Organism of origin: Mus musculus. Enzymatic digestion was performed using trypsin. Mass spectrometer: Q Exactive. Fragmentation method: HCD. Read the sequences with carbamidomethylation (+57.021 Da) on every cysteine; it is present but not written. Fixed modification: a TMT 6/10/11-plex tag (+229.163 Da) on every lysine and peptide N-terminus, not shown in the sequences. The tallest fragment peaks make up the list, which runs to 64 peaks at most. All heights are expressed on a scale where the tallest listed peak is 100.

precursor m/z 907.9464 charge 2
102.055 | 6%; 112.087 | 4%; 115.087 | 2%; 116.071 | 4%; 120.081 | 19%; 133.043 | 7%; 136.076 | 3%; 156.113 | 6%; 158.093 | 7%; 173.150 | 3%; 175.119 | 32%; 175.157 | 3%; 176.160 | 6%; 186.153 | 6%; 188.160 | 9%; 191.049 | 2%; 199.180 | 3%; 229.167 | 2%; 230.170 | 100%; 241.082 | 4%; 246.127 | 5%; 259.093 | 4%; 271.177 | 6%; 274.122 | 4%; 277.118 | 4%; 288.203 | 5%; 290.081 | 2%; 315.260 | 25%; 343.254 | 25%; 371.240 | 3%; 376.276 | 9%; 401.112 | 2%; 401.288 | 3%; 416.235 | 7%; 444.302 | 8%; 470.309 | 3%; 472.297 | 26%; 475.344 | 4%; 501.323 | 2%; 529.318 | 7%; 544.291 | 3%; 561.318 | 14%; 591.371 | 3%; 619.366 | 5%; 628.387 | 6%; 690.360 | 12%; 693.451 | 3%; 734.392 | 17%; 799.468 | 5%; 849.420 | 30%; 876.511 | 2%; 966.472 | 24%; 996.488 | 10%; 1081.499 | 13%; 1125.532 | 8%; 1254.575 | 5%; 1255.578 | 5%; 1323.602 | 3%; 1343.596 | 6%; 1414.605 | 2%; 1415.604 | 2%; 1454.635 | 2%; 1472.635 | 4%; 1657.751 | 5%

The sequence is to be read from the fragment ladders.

From precursor m/z 907.9464 and charge 2+, the neutral mass comes to 1813.878 Da.

y series, read from the C-terminus, beginning at water plus a proton (19.018):
y1 175.119: +156.101 = R
y2 288.203: +113.084 = L/I
y3 401.288: +113.085 = L/I
y4 561.318: +160.030 = C(+57.02)
y5 690.360: +129.042 = E
y7 966.472: +276.112 = perhaps E + F (order unknown)
y8 1081.499: +115.027 = D
y10 1343.596: +262.097 = perhaps D + F, or M + M (order unknown)
y11 1472.635: +129.039 = E
Mass difference, last y ion to MH+: 342.25 = L/I with the terminal +229.16

b-ion series, N-terminus onward, starting at 1.007 (a proton):
b1 343.254: +342.247 = L/I with the terminal +229.16
b2 472.297: +129.043 = E
b3 619.366: +147.069 = F
b4 734.392: +115.026 = D
b5 849.420: +115.028 = D
b6 996.488: +147.068 = F
b7 1125.532: +129.044 = E
b8 1254.575: +129.043 = E
b9 1414.605: +160.030 = C(+57.02)
MH+ - H2O - last b ion: 382.27 = residues left unassigned

The spectrum is assigned to IEFDDFEECLLR, calculated mass 1813.876 Da. The steps do not tell L from I, so the letters chosen there are not shown by the ladders.

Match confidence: near certain
Fragment assignments:
102.06,E immonium
112.09,R-NH3 immonium
120.08,F immonium
133.04,C(cam) immonium
158.09,y1-NH3
175.12,y1
230.17,intact tag
241.08,internal-EE-H2O
246.13,internal-CL-CO
259.09,internal-EE
271.18,y2-NH3
274.12,internal-CL
277.12,internal-EF
288.20,y2
290.08,internal-EC
315.26,a1
343.25,b1
401.29,y3
444.30,a2
472.30,b2
544.29,y4-NH3
561.32,y4
591.37,a3
619.37,b3
690.36,y5
734.39,b4
849.42,b5
966.47,y7
996.49,b6
1081.50,y8
1125.53,b7
1254.58,b8
1255.58,b8 isotope
1343.60,y10
1414.61,b9
1415.60,b9 isotope
1454.64,y11-H2O
1472.64,y11